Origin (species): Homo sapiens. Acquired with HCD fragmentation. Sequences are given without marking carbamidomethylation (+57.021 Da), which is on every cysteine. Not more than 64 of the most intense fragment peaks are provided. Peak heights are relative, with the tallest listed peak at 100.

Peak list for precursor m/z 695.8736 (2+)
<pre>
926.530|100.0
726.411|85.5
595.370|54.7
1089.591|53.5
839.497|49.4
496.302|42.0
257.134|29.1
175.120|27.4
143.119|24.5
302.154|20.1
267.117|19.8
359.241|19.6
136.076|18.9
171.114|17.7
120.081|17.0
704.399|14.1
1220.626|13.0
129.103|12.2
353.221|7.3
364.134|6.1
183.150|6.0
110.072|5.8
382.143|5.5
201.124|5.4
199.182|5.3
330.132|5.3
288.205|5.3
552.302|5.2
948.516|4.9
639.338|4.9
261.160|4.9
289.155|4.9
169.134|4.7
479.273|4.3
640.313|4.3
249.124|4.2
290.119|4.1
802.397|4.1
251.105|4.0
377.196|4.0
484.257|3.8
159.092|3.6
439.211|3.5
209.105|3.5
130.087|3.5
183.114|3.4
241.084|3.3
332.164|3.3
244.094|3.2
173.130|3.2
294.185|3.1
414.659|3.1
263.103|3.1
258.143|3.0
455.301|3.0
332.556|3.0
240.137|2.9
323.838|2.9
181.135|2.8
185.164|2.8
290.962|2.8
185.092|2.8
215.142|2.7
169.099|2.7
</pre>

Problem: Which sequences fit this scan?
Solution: GLMYSIMVHALR
Match confidence: secure, 99%

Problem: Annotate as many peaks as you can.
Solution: 110.07 -> immonium H; 136.08 -> immonium Y; 143.12 -> a2; 171.11 -> b2; 173.13 -> internal SI-28; 175.12 -> y1; 183.11 -> internal SI-18; 201.12 -> internal SI; 209.11 -> internal HA; 251.11 -> internal YS; 288.21 -> y2; 302.15 -> b3; 332.16 -> internal SIM; 359.24 -> y3; 364.13 -> internal MYS-18; 382.14 -> internal MYS; 439.21 -> internal MVHA; 479.27 -> y4-17; 496.30 -> y4; 595.37 -> y5; 726.41 -> y6; 839.50 -> y7; 926.53 -> y8; 1089.59 -> y9; 1220.63 -> y10

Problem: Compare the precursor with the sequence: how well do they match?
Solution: Against the calculated m/z of 695.8703, the error is +4.7 ppm.

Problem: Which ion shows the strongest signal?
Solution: m/z 926.530, ion y8, the last 8 residues (SIMVHALR), charge 1+.

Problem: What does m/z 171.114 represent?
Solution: That's b2 at m/z 171.114, in other words the first 2 residues (GL), charge 1+.